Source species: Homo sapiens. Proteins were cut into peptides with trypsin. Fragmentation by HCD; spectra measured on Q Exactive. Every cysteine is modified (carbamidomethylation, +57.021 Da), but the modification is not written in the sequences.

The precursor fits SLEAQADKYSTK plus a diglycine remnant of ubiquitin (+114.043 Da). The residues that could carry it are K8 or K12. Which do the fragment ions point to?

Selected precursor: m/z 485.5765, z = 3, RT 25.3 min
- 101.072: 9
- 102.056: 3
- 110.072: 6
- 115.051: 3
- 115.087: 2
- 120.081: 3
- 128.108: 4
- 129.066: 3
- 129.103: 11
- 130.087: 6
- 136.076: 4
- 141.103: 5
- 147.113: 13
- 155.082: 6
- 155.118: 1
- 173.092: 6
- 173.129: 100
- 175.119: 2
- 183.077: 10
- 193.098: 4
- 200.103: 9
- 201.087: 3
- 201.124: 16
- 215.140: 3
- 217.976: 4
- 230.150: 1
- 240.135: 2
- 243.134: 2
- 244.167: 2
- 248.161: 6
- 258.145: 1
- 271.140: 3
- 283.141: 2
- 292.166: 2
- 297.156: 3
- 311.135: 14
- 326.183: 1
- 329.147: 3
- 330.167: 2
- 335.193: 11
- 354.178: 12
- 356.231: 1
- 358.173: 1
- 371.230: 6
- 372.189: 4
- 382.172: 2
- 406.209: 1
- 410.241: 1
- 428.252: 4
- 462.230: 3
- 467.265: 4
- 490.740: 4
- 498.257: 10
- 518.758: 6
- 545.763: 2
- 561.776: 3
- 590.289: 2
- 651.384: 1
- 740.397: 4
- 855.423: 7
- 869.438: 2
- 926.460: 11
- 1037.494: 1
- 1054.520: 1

The site of modification is K8; the peptide is SLEAQADK[+114.0429]YSTK. Compatible with y1 at 147.113, y3 at 335.193 and y4 at 498.257: K8. Not compatible: K12.

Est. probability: 0.99
Labelled peaks: {"147.11": "y1", "248.16": "y2", "335.19": "y3", "498.26": "y4", "740.40": "y5", "855.42": "y6", "926.46": "y7", "1054.52": "y8", "201.12": "b2", "330.17": "b3", "129.10": "y1-H2O", "130.09": "y1-NH3", "230.15": "y2-H2O", "1037.49": "y8-NH3", "518.76": "y8-H2O++", "173.13": "a2", "173.09": "internal EA-CO", "183.08": "internal EA-H2O", "200.10": "internal AQ", "201.09": "internal EA", "215.14": "internal LE-CO", "243.13": "internal LE", "271.14": "internal AQA", "311.14": "internal EAQ-H2O", "329.15": "internal EAQ", "358.17": "internal DK[+114.0429]", "406.21": "internal K[+114.0429]Y", "101.07": "Q immonium", "102.06": "E immonium", "136.08": "Y immonium"}